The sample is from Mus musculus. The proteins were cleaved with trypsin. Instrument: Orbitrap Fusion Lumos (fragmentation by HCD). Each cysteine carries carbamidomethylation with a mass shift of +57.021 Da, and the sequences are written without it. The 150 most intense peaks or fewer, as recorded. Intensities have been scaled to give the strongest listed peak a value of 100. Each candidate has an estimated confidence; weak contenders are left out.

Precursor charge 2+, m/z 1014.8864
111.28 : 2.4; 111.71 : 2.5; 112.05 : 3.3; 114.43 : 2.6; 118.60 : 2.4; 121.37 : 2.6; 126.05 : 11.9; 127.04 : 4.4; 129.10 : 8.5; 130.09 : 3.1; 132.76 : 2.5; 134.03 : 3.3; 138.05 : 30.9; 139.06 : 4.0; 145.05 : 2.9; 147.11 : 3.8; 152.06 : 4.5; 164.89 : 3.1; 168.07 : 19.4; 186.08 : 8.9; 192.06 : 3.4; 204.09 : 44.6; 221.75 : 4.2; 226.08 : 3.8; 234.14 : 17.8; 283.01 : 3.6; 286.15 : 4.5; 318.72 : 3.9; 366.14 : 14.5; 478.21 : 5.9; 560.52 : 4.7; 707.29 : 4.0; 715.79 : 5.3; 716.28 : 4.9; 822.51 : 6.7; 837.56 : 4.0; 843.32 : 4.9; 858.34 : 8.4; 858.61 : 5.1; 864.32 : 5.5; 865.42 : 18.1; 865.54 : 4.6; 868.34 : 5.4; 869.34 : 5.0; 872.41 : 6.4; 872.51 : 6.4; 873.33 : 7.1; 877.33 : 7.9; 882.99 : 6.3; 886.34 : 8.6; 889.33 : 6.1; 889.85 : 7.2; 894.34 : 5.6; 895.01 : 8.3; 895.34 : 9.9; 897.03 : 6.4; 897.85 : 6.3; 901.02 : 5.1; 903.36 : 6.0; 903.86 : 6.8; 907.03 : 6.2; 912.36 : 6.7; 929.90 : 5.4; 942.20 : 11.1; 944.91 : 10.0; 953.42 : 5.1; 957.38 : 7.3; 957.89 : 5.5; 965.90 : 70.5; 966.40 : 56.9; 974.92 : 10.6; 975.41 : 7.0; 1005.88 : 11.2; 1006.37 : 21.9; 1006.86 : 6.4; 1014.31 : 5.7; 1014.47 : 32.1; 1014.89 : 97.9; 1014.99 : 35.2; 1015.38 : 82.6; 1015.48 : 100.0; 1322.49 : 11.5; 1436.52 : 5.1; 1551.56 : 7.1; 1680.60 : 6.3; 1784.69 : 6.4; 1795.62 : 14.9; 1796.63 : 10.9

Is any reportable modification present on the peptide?
Yes, the peptide has cyclisation to pyroglutamate on the N-terminus.

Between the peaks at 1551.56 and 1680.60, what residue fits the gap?
For a gap of 129.04, the match is glutamate (E), with residue mass 129.04.

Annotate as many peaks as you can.
m/z 147.11: y1
m/z 234.14: y2
m/z 478.21: y4
m/z 707.29: y6
m/z 715.79: y12(2+)
m/z 226.08: b2
m/z 1322.49: b12
m/z 1551.56: b14
m/z 1680.60: b15
m/z 1795.62: b16
m/z 129.10: y1-H2O
m/z 130.09: y1-NH3
m/z 1005.88: parent-H2O(2+)
m/z 1006.37: parent-NH3(2+)
m/z 1014.89: parent(2+)
m/z 716.28: y12(2+) M+1
m/z 1006.86: parent-NH3(2+) M+1
m/z 1015.38: parent(2+) M+1
m/z 1796.63: b16 M+1

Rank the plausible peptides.
(-17.03)-QNGSNDSDRYSDNDEDSK, probability 99%

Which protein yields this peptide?
Lamina-associated polypeptide 2, isoforms beta/delta/epsilon/gamma (Tmpo, Q61029), residues 173 to 190.

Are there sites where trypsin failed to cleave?
After R9; 1 in total.